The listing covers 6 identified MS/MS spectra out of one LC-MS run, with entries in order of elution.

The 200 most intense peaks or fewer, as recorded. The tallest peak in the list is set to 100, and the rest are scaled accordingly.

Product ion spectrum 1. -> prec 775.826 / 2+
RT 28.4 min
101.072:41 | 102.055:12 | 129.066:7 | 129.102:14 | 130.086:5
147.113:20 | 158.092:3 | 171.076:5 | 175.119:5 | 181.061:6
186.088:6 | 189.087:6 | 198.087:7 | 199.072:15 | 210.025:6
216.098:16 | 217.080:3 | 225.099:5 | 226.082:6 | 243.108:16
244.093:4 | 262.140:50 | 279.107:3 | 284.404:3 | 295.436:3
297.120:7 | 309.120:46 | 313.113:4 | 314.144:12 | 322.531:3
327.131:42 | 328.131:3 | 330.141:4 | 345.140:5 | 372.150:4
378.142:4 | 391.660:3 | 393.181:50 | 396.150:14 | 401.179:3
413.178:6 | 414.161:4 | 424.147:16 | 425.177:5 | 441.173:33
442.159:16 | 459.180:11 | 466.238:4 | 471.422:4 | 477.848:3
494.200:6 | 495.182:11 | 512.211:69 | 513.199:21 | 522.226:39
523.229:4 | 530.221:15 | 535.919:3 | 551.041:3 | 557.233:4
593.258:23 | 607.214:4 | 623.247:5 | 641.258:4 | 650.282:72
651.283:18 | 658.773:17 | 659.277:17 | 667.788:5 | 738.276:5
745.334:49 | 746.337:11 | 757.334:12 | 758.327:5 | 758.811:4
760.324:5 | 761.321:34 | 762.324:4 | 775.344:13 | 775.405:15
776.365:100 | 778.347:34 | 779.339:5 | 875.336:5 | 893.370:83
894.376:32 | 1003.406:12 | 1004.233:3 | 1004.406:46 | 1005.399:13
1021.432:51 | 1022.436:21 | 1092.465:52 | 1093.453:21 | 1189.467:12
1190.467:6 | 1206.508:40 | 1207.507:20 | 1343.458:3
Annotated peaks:
101.072 Imm-Q
102.055 a1
129.066 internal GA
129.102 y1-H2O
130.086 y1-NH3
147.113 y1
158.092 internal NA-CO
186.088 internal NA
189.087 a2
198.087 internal SQ-H2O
199.072 b2-H2O
216.098 internal SQ
217.080 b2
243.108 internal QN
244.093 internal QD
262.140 y2
314.144 internal QNA
327.131 b3-H2O
328.131 b3-H2O M+1
330.141 internal SQN
345.140 b3
372.150 internal QDQ
393.181 y3
401.179 internal SQNA
441.173 b4-H2O
442.159 b4-NH3
459.180 b4
512.211 b5-H2O
513.199 b5-NH3
522.226 y4
523.229 y4 M+1
530.221 b5
593.258 y5
641.258 b6-NH3
650.282 y6
651.283 y6 M+1
667.788 y12++
760.324 y7-H2O
761.321 y7-NH3
762.324 y7-NH3 M+1
778.347 y7
893.370 y8
894.376 y8 M+1
1003.406 y9-H2O
1004.406 y9-NH3
1021.432 y9
1022.436 y9 M+1
1092.465 y10
1206.508 y11
1207.507 y11 M+1
Peptide: ESQNAQDQGAEMDK 0.99
Elemental formula: C59H95N19O28S; Species: Homo sapiens; Neutral mass: 1549.637 Da

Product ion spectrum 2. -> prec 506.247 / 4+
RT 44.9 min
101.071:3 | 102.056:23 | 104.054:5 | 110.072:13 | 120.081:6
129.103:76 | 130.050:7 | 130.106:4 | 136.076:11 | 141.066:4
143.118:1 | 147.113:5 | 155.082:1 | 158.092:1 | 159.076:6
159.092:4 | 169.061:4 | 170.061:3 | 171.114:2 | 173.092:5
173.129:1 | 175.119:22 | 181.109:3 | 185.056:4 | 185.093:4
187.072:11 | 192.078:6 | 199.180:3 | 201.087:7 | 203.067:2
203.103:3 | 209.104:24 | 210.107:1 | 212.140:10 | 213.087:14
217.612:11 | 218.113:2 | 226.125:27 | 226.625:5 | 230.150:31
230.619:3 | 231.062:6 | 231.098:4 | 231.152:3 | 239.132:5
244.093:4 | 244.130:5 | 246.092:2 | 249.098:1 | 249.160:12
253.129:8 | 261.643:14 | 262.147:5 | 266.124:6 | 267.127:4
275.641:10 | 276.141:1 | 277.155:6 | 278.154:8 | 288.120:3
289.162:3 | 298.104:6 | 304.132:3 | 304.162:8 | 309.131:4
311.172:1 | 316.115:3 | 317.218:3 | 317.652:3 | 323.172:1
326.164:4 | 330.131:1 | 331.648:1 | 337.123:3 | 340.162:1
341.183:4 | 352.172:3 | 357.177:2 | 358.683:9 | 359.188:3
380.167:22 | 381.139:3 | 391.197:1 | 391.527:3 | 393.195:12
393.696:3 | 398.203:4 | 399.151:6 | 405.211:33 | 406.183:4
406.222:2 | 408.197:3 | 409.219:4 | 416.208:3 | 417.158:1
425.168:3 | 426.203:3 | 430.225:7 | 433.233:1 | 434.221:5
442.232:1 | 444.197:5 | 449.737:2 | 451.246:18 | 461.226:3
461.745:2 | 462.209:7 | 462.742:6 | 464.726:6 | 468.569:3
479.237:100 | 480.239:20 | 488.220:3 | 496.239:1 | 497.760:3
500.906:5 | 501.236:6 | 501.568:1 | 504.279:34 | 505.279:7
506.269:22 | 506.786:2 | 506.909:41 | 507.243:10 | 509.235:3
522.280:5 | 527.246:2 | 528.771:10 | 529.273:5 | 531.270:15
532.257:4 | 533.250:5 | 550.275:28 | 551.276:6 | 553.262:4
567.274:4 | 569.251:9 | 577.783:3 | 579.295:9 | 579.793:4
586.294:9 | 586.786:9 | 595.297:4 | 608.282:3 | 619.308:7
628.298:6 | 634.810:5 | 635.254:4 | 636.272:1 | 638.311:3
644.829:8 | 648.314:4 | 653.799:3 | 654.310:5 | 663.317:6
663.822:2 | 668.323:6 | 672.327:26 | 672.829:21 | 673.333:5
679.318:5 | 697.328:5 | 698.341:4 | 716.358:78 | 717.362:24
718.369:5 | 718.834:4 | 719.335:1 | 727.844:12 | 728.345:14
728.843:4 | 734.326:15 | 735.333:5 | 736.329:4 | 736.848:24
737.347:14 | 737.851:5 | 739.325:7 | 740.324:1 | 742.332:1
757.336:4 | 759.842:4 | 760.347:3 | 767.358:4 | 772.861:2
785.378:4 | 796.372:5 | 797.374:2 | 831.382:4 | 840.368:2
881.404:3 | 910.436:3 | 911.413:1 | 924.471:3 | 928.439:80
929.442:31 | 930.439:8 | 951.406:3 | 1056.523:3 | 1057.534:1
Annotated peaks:
102.056 Imm-E
110.072 Imm-H
143.118 internal VA-CO
158.092 y1-NH3
159.076 internal EG-CO
169.061 internal EG-H2O
171.114 internal VA
173.092 internal AE-CO
175.119 y1
181.109 a2
185.093 internal PD-CO
187.072 internal EG
201.087 internal AE
203.103 internal ET-CO
209.104 b2
210.107 b2 M+1
212.140 internal TK-H2O
213.087 internal PD
230.150 internal TK
231.098 internal ET
244.130 y4-NH3++
266.124 b3
275.641 b6++
276.141 b6++ M+1
288.120 internal GET
298.104 internal EGE-H2O
304.162 y2
309.131 internal HGN
316.115 internal EGE
331.648 b7-NH3++
340.162 b7++
341.183 internal KPD
352.172 a4
357.177 internal VAEG
358.683 y6++
359.188 y6++ M+1
380.167 b4
405.211 y3
408.197 internal HGNV
425.168 internal PDPD
442.232 internal TKPD
451.246 a5
461.226 b5-H2O
462.209 b5-NH3
464.726 y8++
479.237 b5
480.239 b5 M+1
504.279 y4
505.279 y4 M+1
522.280 a6
528.771 y9++
529.273 y9++ M+1
533.250 b6-NH3
550.275 b6
551.276 b6 M+1
579.295 y10++
579.793 y10++ M+1
619.308 y5
634.810 y11-H2O++
663.317 y12-H2O++
663.822 y12-H2O++ M+1
672.327 y12++
672.829 y12++ M+1
673.333 y12++ M+2
679.318 b7
716.358 y6
717.362 y6 M+1
718.369 y6 M+2
727.844 y13-H2O++
728.345 y13-H2O++ M+1
728.843 y13-H2O++ M+2
736.848 y13++
737.347 y13++ M+1
737.851 y13++ M+2
759.842 b15++
760.347 b15++ M+1
831.382 y7
910.436 y8-H2O
911.413 y8-NH3
928.439 y8
929.442 y8 M+1
930.439 y8 M+2
Peptide: AHGNVAEGETKPDPDVTER 0.99
Elemental formula: C83H132N26O33; Species: Homo sapiens; Neutral mass: 2020.959 Da

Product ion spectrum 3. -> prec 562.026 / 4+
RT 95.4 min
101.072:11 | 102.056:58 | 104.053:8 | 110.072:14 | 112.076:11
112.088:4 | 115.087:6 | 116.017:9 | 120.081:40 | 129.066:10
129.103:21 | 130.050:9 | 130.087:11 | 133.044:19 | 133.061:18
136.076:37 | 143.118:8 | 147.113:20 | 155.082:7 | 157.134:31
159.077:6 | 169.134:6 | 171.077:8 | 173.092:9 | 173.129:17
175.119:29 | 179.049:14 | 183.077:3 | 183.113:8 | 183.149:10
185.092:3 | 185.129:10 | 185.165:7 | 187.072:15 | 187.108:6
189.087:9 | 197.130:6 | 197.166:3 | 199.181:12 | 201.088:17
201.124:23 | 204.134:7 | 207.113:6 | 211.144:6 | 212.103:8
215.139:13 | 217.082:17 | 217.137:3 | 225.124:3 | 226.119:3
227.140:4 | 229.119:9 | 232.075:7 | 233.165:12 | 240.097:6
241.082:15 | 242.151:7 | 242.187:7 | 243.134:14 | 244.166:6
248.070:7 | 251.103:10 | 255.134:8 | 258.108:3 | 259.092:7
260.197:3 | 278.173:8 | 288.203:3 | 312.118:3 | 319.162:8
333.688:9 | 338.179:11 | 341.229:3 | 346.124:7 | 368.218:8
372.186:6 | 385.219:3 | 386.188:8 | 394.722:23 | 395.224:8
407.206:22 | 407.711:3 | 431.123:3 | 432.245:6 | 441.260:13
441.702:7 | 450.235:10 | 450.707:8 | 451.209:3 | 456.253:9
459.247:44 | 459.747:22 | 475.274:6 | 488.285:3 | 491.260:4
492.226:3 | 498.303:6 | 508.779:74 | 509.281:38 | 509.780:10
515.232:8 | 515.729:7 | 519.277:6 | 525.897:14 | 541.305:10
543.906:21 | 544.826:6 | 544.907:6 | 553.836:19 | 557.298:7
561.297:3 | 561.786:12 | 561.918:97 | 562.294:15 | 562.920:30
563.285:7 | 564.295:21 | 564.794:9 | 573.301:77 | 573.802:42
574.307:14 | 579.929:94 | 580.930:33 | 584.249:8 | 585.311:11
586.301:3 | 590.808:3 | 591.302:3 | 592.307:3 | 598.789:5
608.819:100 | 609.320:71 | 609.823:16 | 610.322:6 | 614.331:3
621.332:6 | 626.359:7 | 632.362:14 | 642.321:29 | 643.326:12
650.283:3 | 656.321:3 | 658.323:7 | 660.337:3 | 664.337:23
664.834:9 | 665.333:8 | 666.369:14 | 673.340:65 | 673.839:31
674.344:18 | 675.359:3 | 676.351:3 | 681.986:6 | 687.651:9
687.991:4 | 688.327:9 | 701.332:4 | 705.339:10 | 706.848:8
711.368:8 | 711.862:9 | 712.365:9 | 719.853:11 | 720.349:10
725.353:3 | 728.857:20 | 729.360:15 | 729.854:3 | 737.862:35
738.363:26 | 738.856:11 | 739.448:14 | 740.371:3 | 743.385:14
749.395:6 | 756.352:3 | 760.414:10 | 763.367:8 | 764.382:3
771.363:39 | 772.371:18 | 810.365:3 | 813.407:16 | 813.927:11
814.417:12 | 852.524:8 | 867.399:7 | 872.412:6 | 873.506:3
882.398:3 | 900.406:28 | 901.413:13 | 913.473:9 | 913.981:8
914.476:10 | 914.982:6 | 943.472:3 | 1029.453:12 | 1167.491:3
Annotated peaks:
102.056 Imm-E
112.088 Imm-R-NH3
130.087 y3+++
157.134 a2
159.077 internal EG-CO
173.092 internal EA-CO
175.119 y1
183.077 internal EA-H2O
185.129 b2
187.072 internal EG
189.087 internal ES-CO
201.088 internal EA
201.124 internal EV-CO
215.139 internal EL-CO
217.082 internal ES
225.124 internal EL-H2O
229.119 internal EV
241.082 internal EE-H2O
243.134 internal EL
259.092 internal EE
338.179 y6++
341.229 b3
385.219 internal LRD
386.188 b7++
394.722 y7++
395.224 y7++ M+1
441.702 b8-H2O++
450.235 y8-H2O++
450.707 b8++
451.209 b8++ M+1
456.253 b4
459.247 y8++
459.747 y8++ M+1
475.274 y4
508.779 y9++
509.281 y9++ M+1
509.780 y9++ M+2
515.232 b9++
515.729 b9++ M+1
564.295 y10-H2O++
564.794 y10-H2O++ M+1
573.301 y10++
573.802 y10++ M+1
574.307 y10++ M+2
586.301 y5-H2O
608.819 y11++
609.320 y11++ M+1
609.823 y11++ M+2
610.322 y11++ M+3
614.331 a6
642.321 b6
643.326 b6 M+1
658.323 y6-NH3
664.337 y12-H2O++
664.834 y12-H2O++ M+1
665.333 y12-H2O++ M+2
673.340 y12++
673.839 y12++ M+1
674.344 y12++ M+2
675.359 y6
687.651 y18+++
687.991 y18+++ M+1
725.353 y19+++
728.857 y13-H2O++
729.360 y13-H2O++ M+1
737.862 y13++
738.363 y13++ M+1
771.363 b7
772.371 b7 M+1
872.412 a8
882.398 b8-H2O
900.406 b8
901.413 b8 M+1
1029.453 b9
Peptide: ALRDEGEEEAEVELAESGRR 0.99
Elemental formula: C90H149N29O38; Species: Homo sapiens; Neutral mass: 2244.075 Da

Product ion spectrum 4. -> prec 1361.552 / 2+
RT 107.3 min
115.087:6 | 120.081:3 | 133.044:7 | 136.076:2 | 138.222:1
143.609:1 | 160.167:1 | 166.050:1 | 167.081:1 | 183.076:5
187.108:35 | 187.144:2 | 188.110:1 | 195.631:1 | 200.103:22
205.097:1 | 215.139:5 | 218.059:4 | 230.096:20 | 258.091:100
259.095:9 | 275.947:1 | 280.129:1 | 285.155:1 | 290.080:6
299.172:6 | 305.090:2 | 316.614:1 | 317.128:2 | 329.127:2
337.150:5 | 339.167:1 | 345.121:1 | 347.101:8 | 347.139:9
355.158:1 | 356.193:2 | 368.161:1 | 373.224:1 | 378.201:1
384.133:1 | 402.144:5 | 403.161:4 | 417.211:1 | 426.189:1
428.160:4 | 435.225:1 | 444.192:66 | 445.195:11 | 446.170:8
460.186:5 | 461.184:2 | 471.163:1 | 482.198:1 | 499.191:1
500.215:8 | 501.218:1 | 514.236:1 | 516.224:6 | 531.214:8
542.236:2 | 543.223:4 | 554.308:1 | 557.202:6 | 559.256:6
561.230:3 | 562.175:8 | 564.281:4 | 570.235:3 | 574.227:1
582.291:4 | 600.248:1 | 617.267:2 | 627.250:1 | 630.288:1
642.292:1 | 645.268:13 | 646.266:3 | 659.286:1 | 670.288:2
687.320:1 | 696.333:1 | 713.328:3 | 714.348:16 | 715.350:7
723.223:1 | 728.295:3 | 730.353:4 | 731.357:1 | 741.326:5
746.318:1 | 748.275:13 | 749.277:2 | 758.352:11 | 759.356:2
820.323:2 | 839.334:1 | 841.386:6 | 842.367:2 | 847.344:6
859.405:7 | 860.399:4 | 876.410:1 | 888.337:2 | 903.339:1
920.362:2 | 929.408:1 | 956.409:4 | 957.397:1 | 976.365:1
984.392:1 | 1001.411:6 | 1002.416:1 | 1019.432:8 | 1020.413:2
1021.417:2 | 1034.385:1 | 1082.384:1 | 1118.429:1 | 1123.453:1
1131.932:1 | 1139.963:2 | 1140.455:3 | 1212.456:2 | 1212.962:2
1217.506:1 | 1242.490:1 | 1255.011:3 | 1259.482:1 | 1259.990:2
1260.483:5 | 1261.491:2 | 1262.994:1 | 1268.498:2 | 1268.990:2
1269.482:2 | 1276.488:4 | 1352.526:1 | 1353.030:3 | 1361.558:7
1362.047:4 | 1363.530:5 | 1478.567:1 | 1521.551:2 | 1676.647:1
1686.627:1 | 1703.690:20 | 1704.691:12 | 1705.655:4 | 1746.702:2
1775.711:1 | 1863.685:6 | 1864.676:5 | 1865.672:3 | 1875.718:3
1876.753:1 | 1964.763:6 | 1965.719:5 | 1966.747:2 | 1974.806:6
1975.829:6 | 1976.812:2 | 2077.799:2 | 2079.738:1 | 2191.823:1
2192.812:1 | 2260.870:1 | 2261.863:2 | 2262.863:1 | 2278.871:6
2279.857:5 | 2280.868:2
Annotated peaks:
133.044 Imm-C(cam)
136.076 Imm-Y
183.076 b2-NH3
187.108 y2
187.144 internal IT-CO
188.110 y2 M+1
200.103 b2
215.139 internal IT
218.059 internal GC[Carbamidomethyl]
230.096 internal C[Carbamidomethyl]P-CO
258.091 internal C[Carbamidomethyl]P
259.095 internal C[Carbamidomethyl]P M+1
285.155 internal QVG
290.080 internal C[Carbamidomethyl]E
299.172 b3
305.090 internal C[Carbamidomethyl]GS
317.128 internal VGC[Carbamidomethyl]
329.127 y3-H2O
339.167 b4-NH3
345.121 internal SPC[Carbamidomethyl]
347.101 internal GC[Carbamidomethyl]E
347.139 y3
356.193 b4
402.144 internal C[Carbamidomethyl]GSP
444.192 y4
445.195 y4 M+1
446.170 internal VGC[Carbamidomethyl]E
460.186 internal GC[Carbamidomethyl]EI
499.191 b5-NH3
516.224 b5
570.235 y6-H2O
617.267 a6
627.250 b6-H2O
645.268 b6
646.266 b6 M+1
728.295 internal PENSHY
730.353 a7
731.357 a7 M+1
741.326 b7-NH3
748.275 y7
749.277 y7 M+1
758.352 b7
759.356 b7 M+1
841.386 b8-H2O
842.367 b8-NH3
847.344 y8
859.405 b8
1001.411 b9-H2O
1002.416 b9-H2O M+1
1019.432 b9
1139.963 b20++
1140.455 b20++ M+1
1212.456 y21++
1212.962 y21++ M+1
1259.482 b22-H2O++
1259.990 b22-H2O++ M+1
1260.483 b22-H2O++ M+2
1268.498 b22++
1268.990 b22++ M+1
1269.482 b22++ M+2
1353.030 prec-NH3++
1361.558 prec++
1363.530 y12
1703.690 y15
1704.691 y15 M+1
1746.702 b15
1863.685 y16
1864.676 y16 M+1
1865.672 y16 M+2
1964.763 y17
1974.806 b17
Peptide: AQVGC[Carbamidomethyl]EITC[Carbamidomethyl]PENSHYEVC[Carbamidomethyl]GSPC[Carbamidomethyl]PA 0.99
Elemental formula: C110H168N32O41S4; Species: Homo sapiens; Neutral mass: 2721.089 Da

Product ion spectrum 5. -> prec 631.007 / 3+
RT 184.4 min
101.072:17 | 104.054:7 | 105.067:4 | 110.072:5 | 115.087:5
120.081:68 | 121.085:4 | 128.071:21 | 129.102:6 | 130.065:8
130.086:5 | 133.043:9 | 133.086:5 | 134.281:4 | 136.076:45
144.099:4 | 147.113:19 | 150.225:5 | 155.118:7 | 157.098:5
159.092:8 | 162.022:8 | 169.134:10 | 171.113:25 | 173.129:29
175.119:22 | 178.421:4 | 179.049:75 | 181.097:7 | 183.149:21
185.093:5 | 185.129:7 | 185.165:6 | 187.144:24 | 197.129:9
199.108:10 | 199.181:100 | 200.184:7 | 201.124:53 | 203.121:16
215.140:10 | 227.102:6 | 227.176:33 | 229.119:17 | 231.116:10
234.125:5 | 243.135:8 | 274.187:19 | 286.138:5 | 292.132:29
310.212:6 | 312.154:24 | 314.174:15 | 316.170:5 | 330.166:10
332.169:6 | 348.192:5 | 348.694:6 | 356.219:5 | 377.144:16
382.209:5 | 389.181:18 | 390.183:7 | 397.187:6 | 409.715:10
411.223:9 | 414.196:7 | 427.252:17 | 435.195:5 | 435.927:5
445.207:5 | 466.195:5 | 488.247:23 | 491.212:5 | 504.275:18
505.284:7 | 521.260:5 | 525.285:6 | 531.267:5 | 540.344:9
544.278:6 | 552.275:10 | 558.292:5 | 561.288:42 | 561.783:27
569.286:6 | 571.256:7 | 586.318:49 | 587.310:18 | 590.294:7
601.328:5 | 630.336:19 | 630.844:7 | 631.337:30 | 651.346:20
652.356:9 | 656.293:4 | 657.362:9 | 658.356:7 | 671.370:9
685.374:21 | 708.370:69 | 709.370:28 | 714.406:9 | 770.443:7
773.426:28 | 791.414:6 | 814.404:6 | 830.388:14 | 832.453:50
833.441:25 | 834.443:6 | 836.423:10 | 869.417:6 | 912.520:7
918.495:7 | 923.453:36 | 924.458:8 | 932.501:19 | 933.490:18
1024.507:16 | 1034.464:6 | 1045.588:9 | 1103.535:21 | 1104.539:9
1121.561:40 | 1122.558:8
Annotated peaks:
101.072 Imm-Q
104.054 Imm-M
120.081 Imm-F
121.085 Imm-F M+1
175.119 y1
199.181 a2
200.184 a2 M+1
227.176 b2
274.187 y2
286.138 internal PTS
312.154 internal TEV-H2O
314.174 internal LEA
316.170 internal ALM
330.166 internal TEV
356.219 b3
409.715 y7-H2O++
414.196 internal PTSQ
427.252 b4
504.275 y4
505.284 y4 M+1
540.344 b5
552.275 y10-H2O++
561.288 y10++
651.346 y5
671.370 b6
708.370 y6
709.370 y6 M+1
770.443 b7
836.423 y7
923.453 y8
924.458 y8 M+1
1024.507 y9
1103.535 y10-H2O
1104.539 y10-H2O M+1
1121.561 y10
1122.558 y10 M+1
Peptide: ILEALMVPTSQGFTEVR 0.99
Elemental formula: C84H139N21O26S; Species: Homo sapiens; Neutral mass: 1889.999 Da

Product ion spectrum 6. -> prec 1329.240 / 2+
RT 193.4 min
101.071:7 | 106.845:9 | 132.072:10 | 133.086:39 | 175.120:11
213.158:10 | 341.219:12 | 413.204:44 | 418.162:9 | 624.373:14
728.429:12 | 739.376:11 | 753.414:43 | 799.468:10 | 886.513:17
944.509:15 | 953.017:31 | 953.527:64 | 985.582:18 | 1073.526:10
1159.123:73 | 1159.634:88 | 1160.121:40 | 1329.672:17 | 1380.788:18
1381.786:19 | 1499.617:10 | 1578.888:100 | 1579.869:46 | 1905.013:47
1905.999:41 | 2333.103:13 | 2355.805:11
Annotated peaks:
101.071 Imm-Q
175.120 y1
213.158 b2
341.219 b3
413.204 internal PSVE
624.373 b6
728.429 y7
753.414 b7
799.468 y8
886.513 y9
944.509 y19-NH3++
953.017 y19++
953.527 y19++ M+1
985.582 y10
1159.123 y23++
1159.634 y23++ M+1
1380.788 y14
1381.786 y14 M+1
1578.888 y16
1905.013 y19
Peptide: VLQPSVEPTQPTPQAVVSAAQAGLLR 0.90
Elemental formula: C117H197N33O37; Species: Homo sapiens; Neutral mass: 2656.465 Da

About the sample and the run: Species: Homo sapiens. Experimental condition: material: colorectal tissue, microdissected cells (FFPE); clinical group: normal mucosa. Fragmented by HCD.